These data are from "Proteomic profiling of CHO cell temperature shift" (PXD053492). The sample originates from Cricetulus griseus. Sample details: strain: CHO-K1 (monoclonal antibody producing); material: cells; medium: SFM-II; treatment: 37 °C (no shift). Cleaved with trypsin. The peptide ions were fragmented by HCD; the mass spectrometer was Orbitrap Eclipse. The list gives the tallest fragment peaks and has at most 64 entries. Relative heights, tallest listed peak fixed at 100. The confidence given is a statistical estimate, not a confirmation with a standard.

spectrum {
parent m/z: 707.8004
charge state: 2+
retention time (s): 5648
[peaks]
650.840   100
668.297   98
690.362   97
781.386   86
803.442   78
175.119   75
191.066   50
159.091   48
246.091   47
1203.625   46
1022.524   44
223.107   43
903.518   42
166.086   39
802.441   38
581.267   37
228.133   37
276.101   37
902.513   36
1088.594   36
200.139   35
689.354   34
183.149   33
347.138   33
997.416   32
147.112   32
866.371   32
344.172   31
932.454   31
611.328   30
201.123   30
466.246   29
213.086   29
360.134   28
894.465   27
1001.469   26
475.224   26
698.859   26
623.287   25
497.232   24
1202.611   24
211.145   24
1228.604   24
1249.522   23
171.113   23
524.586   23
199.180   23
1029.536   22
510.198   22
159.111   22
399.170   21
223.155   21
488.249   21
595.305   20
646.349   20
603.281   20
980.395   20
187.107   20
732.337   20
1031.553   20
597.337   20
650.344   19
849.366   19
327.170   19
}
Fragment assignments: 191.07 -> y2 +GD | 347.14 -> b3 +MSQ | 510.20 -> b4 +Y | 623.29 -> b5 +L | 866.37 -> b7 +EN | 997.42 -> b8 +M | 980.40 -> b8-17
Sequences that fit:
* MSQYLENMNIGD | 0.85
PTMs: none; Theoretical neutral mass: 1413.5905 Da; Error: -3.0 ppm; Bonds covered: 6 of 11; Cleavage: one end was not made by the enzyme; Residues the ladder does not order: M1-Q3, E6-N7, N9-I10, G11-D12